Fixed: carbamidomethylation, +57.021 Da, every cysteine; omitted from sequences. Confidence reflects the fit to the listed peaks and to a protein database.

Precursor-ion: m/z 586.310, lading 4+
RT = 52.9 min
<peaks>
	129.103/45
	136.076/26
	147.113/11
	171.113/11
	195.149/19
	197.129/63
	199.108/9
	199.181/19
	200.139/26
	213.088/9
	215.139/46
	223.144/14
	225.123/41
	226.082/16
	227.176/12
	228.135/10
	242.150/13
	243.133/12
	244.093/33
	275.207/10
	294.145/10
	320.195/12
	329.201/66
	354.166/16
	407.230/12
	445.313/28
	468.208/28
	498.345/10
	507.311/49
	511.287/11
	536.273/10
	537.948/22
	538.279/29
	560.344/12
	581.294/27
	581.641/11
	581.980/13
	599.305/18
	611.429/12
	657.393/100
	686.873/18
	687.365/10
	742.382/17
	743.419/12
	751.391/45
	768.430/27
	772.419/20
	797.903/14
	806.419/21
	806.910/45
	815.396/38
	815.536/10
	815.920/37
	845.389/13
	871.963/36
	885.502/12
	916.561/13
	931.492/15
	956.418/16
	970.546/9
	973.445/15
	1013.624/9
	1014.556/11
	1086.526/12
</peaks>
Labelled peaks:
- y1, 147.113
- y2, 275.207
- y4, 445.313
- y5, 560.344
- y6, 657.393
- y6(2+), 329.201
- y7, 772.419
- y8, 885.502
- y9, 1014.556
- y12(2+), 686.873
- y13(2+), 751.391
- y15(2+), 871.963
- y15(3+), 581.641
- b2, 243.133
- b5, 599.305
- y1-H2O, 129.103
- y6-H2O(2+), 320.195
- y13-H2O(2+), 742.382
- y14-H2O(2+), 806.419
- y14-NH3(2+), 806.910
- b2-H2O, 225.123
- b3-H2O, 354.166
- b4-H2O, 468.208
- b5-H2O, 581.294
- a2, 215.139
- int GL, 171.113
- int II-CO, 199.181
- int NI-CO, 200.139
- int DP, 213.088
- int EN-H2O, 226.082
- int II, 227.176
- int NI, 228.135
- int IQ, 242.150
- int EN, 244.093
- int PDGLK, 511.287
- y15(3+) 13C, 581.980
Ranked matches:
#1 ELENIIQETEKELDPDGLKK as its M+1 isotope (90%)
Modified residues: none | Taxon: Homo sapiens | Observed mass: 2341.211 Da (M+1 peak) | Stretches of unproven order: E1-L2, E3-I5, I6-Q7, T9-K11, G17-L18

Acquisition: The sample is from Homo sapiens. For digestion, trypsin was used. Fragmentation used: HCD.